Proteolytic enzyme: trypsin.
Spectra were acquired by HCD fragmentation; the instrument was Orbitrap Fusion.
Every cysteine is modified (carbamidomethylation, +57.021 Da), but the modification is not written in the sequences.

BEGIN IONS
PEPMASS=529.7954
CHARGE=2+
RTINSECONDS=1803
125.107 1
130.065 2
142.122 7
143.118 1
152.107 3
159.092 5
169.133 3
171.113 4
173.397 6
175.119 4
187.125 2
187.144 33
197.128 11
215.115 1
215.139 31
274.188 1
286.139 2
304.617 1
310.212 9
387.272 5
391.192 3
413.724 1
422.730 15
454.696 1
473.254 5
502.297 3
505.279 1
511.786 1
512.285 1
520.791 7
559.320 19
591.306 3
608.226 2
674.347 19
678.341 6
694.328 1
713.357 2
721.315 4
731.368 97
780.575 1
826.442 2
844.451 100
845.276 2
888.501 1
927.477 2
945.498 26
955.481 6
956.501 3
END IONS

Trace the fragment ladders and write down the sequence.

Precursor: m/z 529.7954; charge: 2+; neutral mass: 1057.576 Da.

The y ladder begins at 19.018 (water plus a proton) and is read from the C-terminus:
y1 175.119: +156.101 = R
y2 274.188: +99.069 = V
y3 387.272: +113.084 = L/I
y4 502.297: +115.025 = D
y5 559.320: +57.023 = G
y6 674.347: +115.027 = D
y7 731.368: +57.021 = G
y8 844.451: +113.083 = L/I
y9 945.498: +101.047 = T
MH+ - last y ion: 113.09 = L/I

We match the spectrum to LTLGDGDLVR, calculated mass 1057.577 Da. Caveat: nothing in these steps tells L from I.

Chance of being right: 0.99
Identified fragments: 143.118 (LG-CO internal), 171.113 (LG internal), 175.119 (y1), 187.144 (a2), 197.128 (b2-H2O), 215.139 (b2), 274.188 (y2), 286.139 (LGD internal), 310.212 (b3-H2O), 387.272 (y3), 413.724 (y8-H2O^2), 422.730 (y8^2), 473.254 (y9^2), 502.297 (y4), 520.791 (precursor-H2O^2), 559.320 (y5), 674.347 (y6), 713.357 (y7-H2O), 731.368 (y7), 826.442 (y8-H2O), 844.451 (y8), 945.498 (y9)